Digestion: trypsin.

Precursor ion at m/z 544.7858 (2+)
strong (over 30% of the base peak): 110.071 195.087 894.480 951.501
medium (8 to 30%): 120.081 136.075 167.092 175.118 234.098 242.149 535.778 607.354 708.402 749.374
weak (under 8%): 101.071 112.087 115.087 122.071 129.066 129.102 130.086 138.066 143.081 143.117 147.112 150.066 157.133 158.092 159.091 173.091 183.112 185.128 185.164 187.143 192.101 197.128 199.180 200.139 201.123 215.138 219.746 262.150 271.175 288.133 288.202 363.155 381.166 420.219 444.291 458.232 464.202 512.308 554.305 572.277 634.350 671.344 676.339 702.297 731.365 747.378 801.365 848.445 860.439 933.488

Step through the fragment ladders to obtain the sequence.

The neutral mass calculated from the precursor m/z 544.7858 and charge 2+ is 1087.557 Da.

y ladder, read from the C-terminal end, beginning with water plus a proton (19.018):
y1 175.118: +156.100 = R
y2 288.202: +113.084 = L/I
y ion 444.291: +156.089 = a gap that could be R, or G + V
y ion 607.354: +163.063 = Y
y ion 708.402: +101.048 = T
y ion 894.480: +186.078 = W
y ion 951.501: +57.021 = G
What is left from the last y ion to MH+: 137.06 = H

b series, reading in from the N-terminus, initial value a proton (1.007):
b2 195.087: +194.080 = a gap that could be G + H
b3 381.166: +186.079 = W
b ion 702.297: +321.131 = an open gap
b ion 801.365: +99.068 = V
The whole peptide (MH+ - H2O) lies 269.19 above the last b ion, matching a gap that could be L/I + R

The complement of y 444.291 lies 57.02 from b 702.297: G

The sequence assigned to this spectrum is HGWTYGVIR, and its computed mass is 1087.556 Da. The ladders do not distinguish L from I.

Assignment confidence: 0.99
Assignments:
110.071 imm. H
112.087 imm. R-NH3
136.075 imm. Y
158.092 y1-NH3
159.091 imm. W
167.092 a2
175.118 y1
195.087 b2
271.175 y2-NH3
288.133 internal WT
288.202 y2
363.155 b3-H2O
381.166 b3
444.291 y4
464.202 b4-H2O
535.778 parent-H2O²⁺
607.354 y5
702.297 b6
708.402 y6
801.365 b7
894.480 y7
933.488 y8-H2O
951.501 y8